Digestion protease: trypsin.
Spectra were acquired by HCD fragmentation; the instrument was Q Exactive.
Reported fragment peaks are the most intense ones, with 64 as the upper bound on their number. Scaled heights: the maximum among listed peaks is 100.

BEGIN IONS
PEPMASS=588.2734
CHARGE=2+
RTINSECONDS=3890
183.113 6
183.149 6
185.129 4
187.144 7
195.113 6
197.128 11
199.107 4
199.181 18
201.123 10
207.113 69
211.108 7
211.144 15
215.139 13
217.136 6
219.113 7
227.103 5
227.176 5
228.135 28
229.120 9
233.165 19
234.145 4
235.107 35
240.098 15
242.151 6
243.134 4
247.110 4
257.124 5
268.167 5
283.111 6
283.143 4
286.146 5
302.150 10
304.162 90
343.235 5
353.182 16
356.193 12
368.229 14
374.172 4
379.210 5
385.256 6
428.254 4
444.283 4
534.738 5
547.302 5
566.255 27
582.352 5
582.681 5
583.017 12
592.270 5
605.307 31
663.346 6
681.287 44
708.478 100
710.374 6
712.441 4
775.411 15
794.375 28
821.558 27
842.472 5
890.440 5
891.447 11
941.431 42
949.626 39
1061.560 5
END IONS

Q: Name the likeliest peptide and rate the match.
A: AYFLDFDER [99%]

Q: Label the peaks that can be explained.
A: 304.16 = y2 +ER | 566.26 = y4 +FD | 681.29 = y5 +D | 794.38 = y6 +L | 941.43 = y7 +F | 235.11 = b2 +AY | 286.15 = y2-H2O | 592.27 = b5-H2O | 207.11 = a2